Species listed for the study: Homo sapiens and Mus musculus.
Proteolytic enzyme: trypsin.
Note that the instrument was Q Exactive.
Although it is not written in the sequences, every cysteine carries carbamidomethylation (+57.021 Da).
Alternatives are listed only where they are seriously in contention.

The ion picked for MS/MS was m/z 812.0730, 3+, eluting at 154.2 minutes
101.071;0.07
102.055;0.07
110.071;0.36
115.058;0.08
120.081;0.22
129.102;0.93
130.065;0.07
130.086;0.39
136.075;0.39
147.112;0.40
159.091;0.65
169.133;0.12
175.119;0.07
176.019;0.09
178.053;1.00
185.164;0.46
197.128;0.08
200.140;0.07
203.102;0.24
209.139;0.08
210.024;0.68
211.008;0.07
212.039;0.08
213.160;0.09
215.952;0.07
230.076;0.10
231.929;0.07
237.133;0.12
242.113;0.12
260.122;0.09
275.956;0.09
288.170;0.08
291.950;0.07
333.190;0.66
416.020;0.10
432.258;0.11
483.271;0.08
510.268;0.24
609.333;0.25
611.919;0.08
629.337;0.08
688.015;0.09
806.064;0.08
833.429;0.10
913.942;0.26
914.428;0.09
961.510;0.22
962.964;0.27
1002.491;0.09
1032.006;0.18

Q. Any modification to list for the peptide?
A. None.

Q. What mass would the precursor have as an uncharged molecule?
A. 2433.197 Da [(m/z − 1.00728) × 3].

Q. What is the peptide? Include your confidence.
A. TTGLHVTEYEDNLKQSWVWK
Confidence in the match: high, 99%
Close rivals: -

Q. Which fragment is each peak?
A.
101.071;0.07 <imm(Q)>
102.055;0.07 <imm(E)>
110.071;0.36 <imm(H)>
115.058;0.08 <unassigned>
120.081;0.22 <unassigned>
129.102;0.93 <y1-H2O>
130.065;0.07 <unassigned>
130.086;0.39 <y1-NH3>
136.075;0.39 <imm(Y)>
147.112;0.40 <y1>
159.091;0.65 <imm(W)>
169.133;0.12 <unassigned>
175.119;0.07 <unassigned>
176.019;0.09 <unassigned>
178.053;1.00 <unassigned>
185.164;0.46 <unassigned>
197.128;0.08 <unassigned>
200.140;0.07 <unassigned>
203.102;0.24 <b2>
209.139;0.08 <HV-CO internal>
210.024;0.68 <unassigned>
211.008;0.07 <unassigned>
212.039;0.08 <unassigned>
213.160;0.09 <unassigned>
215.952;0.07 <unassigned>
230.076;0.10 <DN internal>
231.929;0.07 <unassigned>
237.133;0.12 <HV internal>
242.113;0.12 <b3-H2O>
260.122;0.09 <b3>
275.956;0.09 <unassigned>
288.170;0.08 <unassigned>
291.950;0.07 <unassigned>
333.190;0.66 <y2>
416.020;0.10 <unassigned>
432.258;0.11 <y3>
483.271;0.08 <unassigned>
510.268;0.24 <b5>
609.333;0.25 <b6>
611.919;0.08 <unassigned>
629.337;0.08 <unassigned>
688.015;0.09 <unassigned>
806.064;0.08 <p-H2O+++>
833.429;0.10 <y6>
913.942;0.26 <unassigned>
914.428;0.09 <unassigned>
961.510;0.22 <y7>
962.964;0.27 <y15++>
1002.491;0.09 <b9>
1032.006;0.18 <unassigned>

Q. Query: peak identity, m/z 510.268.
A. The peak at m/z 510.268 is the ion b5, which here means the first 5 residues (TTGLH), charge 1+.

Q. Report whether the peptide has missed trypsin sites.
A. The missed-cleavage count is 1, with no cut after K14.

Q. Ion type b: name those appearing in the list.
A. b2, b3, b5, b6 and b9.